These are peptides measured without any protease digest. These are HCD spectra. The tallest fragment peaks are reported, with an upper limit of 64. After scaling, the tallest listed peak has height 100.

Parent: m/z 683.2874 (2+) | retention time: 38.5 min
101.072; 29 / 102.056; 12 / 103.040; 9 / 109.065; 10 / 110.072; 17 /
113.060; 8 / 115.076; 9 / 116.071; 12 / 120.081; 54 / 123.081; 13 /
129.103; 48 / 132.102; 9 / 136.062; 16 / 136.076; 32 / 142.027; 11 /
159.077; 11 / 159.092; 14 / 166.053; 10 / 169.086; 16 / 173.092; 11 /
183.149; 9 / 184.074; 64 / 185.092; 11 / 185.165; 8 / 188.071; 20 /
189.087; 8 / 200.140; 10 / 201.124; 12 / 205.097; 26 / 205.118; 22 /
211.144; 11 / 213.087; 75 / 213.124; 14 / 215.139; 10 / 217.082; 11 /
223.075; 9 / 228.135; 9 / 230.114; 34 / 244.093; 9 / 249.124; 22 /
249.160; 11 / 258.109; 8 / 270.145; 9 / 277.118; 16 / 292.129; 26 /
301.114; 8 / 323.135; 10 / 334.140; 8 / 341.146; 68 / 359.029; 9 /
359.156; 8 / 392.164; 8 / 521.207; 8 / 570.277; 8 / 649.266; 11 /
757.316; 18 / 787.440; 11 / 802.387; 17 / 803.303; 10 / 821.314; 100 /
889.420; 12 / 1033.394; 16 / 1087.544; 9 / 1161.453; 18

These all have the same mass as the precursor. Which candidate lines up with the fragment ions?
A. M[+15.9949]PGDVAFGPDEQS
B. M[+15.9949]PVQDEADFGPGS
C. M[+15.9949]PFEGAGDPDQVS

Candidate C. Matched b and y ions: 0 for A, 0 for B and 7 for C.

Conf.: near certain, 99%
Fragment annotation: {"y2 +VS": 205.118, "b3 +M[+15.9949]PF": 392.164, "b4 +E": 521.207, "b6 +GA": 649.266, "b8 +GD": 821.314, "b10 +PD": 1033.394, "b11 +Q": 1161.453, "b8-CH4SO": 757.316, "b8-H2O": 803.303, "internal AGD": 244.093, "internal EGA": 258.109, "internal GAGD": 301.114, "internal FEG": 334.140, "internal PDQ": 341.146, "Q immonium": 101.072, "E immonium": 102.056, "F immonium": 120.081}